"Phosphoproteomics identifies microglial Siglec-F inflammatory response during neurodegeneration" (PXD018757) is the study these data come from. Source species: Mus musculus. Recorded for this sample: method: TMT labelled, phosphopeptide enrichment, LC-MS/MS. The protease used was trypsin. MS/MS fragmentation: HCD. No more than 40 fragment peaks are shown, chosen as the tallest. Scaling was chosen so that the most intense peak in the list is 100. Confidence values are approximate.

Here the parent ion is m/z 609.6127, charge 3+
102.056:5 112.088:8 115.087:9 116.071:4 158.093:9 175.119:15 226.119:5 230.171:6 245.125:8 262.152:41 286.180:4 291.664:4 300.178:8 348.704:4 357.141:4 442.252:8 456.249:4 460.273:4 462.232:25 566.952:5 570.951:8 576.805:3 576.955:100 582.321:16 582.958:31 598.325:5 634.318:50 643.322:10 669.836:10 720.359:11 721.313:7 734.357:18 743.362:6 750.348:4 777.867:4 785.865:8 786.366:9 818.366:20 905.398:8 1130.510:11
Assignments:
102.056	imm E
112.088	imm R-NH3
158.093	y1-NH3
175.119	y1
226.119	PQ internal
230.171	intact tag
245.125	y2-NH3
262.152	y2
300.178	b4-H3PO4 2+
348.704	b5-H3PO4 2+
357.141	PSGD internal
456.249	b7-H3PO4 2+
462.232	y4
576.805	b10-H3PO4 2+
576.955	p-H3PO4 3+
634.318	b11-H3PO4 2+
669.836	b12-H3PO4 2+
721.313	y7
734.357	b13-H3PO4 2+
777.867	b14-H3PO4 2+
818.366	y8
905.398	y9
1130.510	y11
Candidates:
1. [+229.1629]-S[+79.9663]GSRPQSPSGDAESR	70%
2. [+229.1629]-SGS[+79.9663]RPQSPSGDAESR	30%